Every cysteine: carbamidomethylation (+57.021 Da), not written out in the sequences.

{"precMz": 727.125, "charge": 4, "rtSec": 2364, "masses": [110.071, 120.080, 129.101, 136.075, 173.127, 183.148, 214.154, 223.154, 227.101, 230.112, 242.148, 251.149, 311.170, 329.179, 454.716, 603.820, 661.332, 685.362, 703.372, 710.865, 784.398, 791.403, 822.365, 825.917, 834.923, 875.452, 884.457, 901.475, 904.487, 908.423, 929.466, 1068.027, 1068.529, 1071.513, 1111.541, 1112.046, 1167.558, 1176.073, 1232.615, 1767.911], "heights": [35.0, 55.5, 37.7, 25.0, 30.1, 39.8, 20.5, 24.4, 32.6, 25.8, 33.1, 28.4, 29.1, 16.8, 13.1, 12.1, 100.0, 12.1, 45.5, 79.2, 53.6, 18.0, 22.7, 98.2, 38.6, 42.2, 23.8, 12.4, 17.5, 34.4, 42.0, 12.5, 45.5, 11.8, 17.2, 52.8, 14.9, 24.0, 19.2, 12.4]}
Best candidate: none found
Neutral mass: 2904.471 Da

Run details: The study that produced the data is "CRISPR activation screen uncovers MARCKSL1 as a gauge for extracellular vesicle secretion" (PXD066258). The sample was prepared from Homo sapiens. Proteolysis: trypsin. Note that fragmentation was by HCD.